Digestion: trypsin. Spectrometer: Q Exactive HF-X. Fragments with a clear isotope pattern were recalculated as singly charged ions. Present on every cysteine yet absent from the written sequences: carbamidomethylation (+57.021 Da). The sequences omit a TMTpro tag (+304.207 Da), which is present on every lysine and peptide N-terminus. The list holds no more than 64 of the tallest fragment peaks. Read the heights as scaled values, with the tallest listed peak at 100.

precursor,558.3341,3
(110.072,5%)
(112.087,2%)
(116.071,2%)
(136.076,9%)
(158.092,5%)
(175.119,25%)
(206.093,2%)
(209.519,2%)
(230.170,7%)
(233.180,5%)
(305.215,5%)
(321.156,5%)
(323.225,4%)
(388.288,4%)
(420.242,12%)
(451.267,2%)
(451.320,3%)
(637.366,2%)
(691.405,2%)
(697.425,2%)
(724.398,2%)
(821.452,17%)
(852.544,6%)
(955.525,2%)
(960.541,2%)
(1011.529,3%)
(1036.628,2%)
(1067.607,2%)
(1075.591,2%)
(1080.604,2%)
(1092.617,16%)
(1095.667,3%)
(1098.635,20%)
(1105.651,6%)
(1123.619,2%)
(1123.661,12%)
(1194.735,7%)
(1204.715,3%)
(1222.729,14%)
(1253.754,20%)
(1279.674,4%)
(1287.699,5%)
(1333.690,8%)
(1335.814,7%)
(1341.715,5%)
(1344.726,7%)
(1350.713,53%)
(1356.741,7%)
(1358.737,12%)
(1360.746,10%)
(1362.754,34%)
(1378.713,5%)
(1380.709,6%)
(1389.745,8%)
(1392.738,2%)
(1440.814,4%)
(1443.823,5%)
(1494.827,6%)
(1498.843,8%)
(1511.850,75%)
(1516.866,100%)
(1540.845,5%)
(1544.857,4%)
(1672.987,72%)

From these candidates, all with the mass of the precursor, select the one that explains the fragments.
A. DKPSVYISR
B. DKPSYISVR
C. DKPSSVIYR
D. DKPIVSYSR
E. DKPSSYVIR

C, sequence DKPSSVIYR. How many b and y ions match? 8 for A, 8 for B, 12 for C, 6 for D and 9 for E.

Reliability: secure
Fragment matches: 175.12 [y1 +R]; 451.27 [y3 +IY]; 637.37 [y5 +SV]; 724.40 [y6 +S]; 821.45 [y7 +P]; 1253.75 [y8 +K]; 420.24 [b1 +D]; 852.54 [b2 +K]; 1036.63 [b4 +PS]; 1123.66 [b5 +S]; 1222.73 [b6 +V]; 1335.81 [b7 +I]; 158.09 [y1-17]; 321.16 [y2-17]; 1105.65 [b5-18]; 1204.72 [b6-18]; 1095.67 [a5]; 1194.74 [a6]; 1672.99 [parent]; 112.09 [Imm-R-17]; 136.08 [Imm-Y]; 305.22 [whole tag]